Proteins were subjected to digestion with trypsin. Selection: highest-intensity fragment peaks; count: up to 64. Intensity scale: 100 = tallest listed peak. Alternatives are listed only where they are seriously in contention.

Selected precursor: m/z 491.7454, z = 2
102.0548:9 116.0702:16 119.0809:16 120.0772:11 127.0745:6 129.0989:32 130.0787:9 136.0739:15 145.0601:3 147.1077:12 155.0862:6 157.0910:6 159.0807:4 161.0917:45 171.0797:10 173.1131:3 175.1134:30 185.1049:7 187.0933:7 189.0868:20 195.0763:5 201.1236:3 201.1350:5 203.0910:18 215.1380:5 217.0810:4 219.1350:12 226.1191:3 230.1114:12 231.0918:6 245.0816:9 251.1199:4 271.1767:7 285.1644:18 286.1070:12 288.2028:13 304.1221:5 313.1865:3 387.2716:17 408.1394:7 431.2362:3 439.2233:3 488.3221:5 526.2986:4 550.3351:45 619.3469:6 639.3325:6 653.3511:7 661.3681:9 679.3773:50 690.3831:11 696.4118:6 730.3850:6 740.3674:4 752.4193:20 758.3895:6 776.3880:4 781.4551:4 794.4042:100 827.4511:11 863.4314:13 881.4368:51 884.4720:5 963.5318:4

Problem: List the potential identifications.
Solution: TSDEYVLR - 99%

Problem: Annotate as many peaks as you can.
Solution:
| m/z | ion |
|---|---|
| 288.2028 | y2 +LR |
| 387.2716 | y3 +V |
| 550.3351 | y4 +Y |
| 679.3773 | y5 +E |
| 794.4042 | y6 +D |
| 881.4368 | y7 +S |
| 189.0868 | b2 +TS |
| 271.1767 | y2-NH3 |
| 661.3681 | y5-H2O |
| 776.3880 | y6-H2O |
| 863.4314 | y7-H2O |
| 286.1070 | b3-H2O |
| 161.0917 | a2 |
| 408.1394 | int. DEY |
| 102.0548 | imm(E) |
| 136.0739 | imm(Y) |

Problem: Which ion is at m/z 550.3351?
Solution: Peak at m/z 550.3351, assigned y4: the last 4 residues (YVLR), charge 1+.

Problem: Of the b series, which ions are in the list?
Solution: b2.